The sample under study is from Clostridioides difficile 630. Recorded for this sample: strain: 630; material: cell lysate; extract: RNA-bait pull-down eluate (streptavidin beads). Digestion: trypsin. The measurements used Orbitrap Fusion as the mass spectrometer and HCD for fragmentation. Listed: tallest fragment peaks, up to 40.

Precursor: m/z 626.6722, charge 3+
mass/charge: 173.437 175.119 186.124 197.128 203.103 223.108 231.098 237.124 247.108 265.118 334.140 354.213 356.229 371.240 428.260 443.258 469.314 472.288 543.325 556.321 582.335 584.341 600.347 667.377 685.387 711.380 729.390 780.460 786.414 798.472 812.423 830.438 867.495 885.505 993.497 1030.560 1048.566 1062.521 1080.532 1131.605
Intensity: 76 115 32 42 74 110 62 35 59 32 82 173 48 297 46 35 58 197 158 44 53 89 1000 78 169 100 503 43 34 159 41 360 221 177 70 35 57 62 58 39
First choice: KVQIDTLSYTEGATPVR [99%]
Modifications: none
Elemental formula: C82H136N22O28
Precursor mass error: +2.8 ppm
Backbone bonds with an ion: 13 of 16
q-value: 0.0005
Protein: Heat shock protein 90 (Heat shock protein HtpG)(High temperature protein G) (htpG, Q18D10)
Location: 135-151
Species: Clostridioides difficile
Residues whose order the peaks leave open: K1-Q3, P15-V16
Ions assigned: 175.12 y(1) | 371.24 y(3) | 186.12 y(3)(2+) | 472.29 y(4) | 543.33 y(5) | 600.35 y(6) | 729.39 y(7) | 830.44 y(8) | 993.50 y(9) | 1080.53 y(10) | 356.23 b(3) | 469.31 b(4) | 584.34 b(5) | 685.39 b(6) | 798.47 b(7) | 885.51 b(8) | 443.26 b(8)(2+) | 1048.57 b(9) | 354.21 y(3)-NH3 | 582.34 y(6)-H2O | 711.38 y(7)-H2O | 812.42 y(8)-H2O | 1062.52 y(10)-H2O | 667.38 b(6)-H2O | 780.46 b(7)-H2O | 867.50 b(8)-H2O | 1030.56 b(9)-H2O | 1131.61 b(10)-H2O | 197.13 internal PV | 203.10 internal TE-CO | 231.10 internal TE | 237.12 internal YT-CO | 247.11 internal YT-H2O | 265.12 internal YT